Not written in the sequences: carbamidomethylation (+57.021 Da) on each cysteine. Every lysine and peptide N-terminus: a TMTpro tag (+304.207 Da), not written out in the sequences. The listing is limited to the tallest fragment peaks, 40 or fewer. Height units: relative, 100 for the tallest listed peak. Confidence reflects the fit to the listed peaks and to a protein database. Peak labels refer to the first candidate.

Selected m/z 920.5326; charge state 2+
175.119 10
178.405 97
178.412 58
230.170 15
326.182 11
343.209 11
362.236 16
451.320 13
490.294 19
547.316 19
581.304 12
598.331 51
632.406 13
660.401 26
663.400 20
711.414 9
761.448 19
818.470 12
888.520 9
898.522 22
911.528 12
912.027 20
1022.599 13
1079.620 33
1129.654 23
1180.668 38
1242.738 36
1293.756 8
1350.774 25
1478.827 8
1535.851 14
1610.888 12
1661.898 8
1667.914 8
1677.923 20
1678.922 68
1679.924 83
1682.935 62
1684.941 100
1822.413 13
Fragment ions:
y(1)+ +R 175.119
y(3)+ +PA 343.209
y(6)+ +PGT 598.331
y(7)+ +L 711.414
y(10)+ +PTL 1022.599
y(11)+ +G 1079.620
y(12)+ +T 1180.668
y(13)+ +L 1293.756
y(14)+ +G 1350.774
y(15)+ +Q 1478.827
b(1)+ +G 362.236
b(2)+ +Q 490.294
b(3)+ +G 547.316
b(4)+ +L 660.401
b(5)+ +T 761.448
b(6)+ +G 818.470
b(9)+ +PTL 1129.654
b(10)+ +L 1242.738
y(3)-NH3+ 326.182
y(6)-NH3+ 581.304
a(4)+ 632.406
precursor-H2O++ 911.528
precursor-NH3++ 912.027
Ranked matches:
- GQGLTGPTLLPGTPAR	firm, 99%
Theoretical neutral mass: 1839.0539 Da | Error: -1.8 ppm | Backbone bonds with an ion: 10 of 15 | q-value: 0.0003 | Protein: Peroxisomal bifunctional enzyme (EHHADH, Q08426) | Organism: Homo sapiens | Stretches of unproven order: P7-L9, P11-T13, P14-A15

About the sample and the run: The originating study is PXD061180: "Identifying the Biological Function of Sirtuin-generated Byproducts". Organism of origin: Homo sapiens. Experimental condition: strain: HCT116; material: cell lysate; extract: soluble fraction after 48-58 °C heat gradient; multiplexed treatments: water control, O-acetyl-ADP-ribose, ADP-ribose, nicotinamide, NAD, AMP (1 mM each). Protein cleavage by trypsin. Recorded with HCD fragmentation (instrument: Orbitrap Fusion Lumos).